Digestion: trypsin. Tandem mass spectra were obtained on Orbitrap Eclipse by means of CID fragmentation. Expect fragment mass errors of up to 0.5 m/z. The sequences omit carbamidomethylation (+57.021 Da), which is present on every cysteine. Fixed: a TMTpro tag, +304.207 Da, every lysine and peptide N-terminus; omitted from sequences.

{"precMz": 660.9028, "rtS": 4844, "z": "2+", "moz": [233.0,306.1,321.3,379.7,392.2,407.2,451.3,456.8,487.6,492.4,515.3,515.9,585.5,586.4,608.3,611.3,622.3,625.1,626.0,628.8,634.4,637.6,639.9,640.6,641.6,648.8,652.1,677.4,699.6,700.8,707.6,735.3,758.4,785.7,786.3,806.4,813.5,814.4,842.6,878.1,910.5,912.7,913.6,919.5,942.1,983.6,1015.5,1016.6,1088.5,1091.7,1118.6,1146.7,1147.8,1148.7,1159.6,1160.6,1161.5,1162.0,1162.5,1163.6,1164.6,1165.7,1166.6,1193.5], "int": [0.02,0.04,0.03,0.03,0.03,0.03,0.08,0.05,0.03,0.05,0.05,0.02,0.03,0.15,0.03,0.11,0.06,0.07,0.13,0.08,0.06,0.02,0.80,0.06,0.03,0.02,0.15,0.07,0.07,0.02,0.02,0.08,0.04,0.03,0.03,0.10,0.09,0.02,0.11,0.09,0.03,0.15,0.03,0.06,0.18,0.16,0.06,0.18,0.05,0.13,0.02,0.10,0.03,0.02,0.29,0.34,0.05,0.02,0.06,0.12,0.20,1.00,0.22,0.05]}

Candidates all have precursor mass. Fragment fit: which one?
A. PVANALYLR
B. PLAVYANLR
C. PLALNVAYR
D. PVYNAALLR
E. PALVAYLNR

Choice C, PLALNVAYR. Matched b and y ions: 3 for A, 6 for B, 11 for C, 2 for D and 4 for E.

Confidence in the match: 0.99
Peak labels:
  392.2 y3-NH3
  515.3 b2
  586.4 b3
  622.3 y5
  652.1 precursor-H2O++
  699.6 b4
  700.8 b4 iso1
  735.3 y6
  806.4 y7
  813.5 b5
  814.4 b5 iso1
  912.7 b6
  913.6 b6 iso1
  919.5 y8
  983.6 b7
  1146.7 b8
  1147.8 b8 iso1